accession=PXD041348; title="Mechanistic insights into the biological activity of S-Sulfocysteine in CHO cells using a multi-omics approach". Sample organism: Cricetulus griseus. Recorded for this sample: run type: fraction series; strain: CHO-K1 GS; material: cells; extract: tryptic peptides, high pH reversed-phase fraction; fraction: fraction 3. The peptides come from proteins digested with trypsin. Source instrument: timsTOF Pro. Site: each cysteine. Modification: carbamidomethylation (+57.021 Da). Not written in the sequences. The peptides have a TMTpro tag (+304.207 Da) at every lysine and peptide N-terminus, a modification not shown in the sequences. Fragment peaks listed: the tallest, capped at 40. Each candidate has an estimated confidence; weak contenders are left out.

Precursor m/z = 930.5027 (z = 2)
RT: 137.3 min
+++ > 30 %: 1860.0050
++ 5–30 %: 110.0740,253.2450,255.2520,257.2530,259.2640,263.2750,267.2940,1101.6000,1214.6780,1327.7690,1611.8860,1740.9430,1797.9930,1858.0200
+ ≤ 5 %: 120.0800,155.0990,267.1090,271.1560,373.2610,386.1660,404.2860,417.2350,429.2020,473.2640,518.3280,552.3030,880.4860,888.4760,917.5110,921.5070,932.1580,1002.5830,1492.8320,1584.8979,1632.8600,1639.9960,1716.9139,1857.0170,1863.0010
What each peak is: y3 386.1660; b1 404.2860; b2 518.3280; b5 888.4760; b8 1101.6000; b9 1214.6780; b10 1327.7690; b12 1611.8860; b13 1740.9430; parent-H2O++ 921.5070; parent 1860.0050; imm H 110.0740; imm F 120.0800
Match: VNPCIGGVILFHET - confident, 99%
Calculated mass: 1858.9936 Da
Precursor mass error: -1.5 ppm
Share of listed intensity explained: 46%
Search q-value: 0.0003
From protein: Fructose-bisphosphate aldolase (Aldoa, A0A061IB69)
Species: Cricetulus griseus
Order not fixed by the main ion series: P3-I5, G6-V8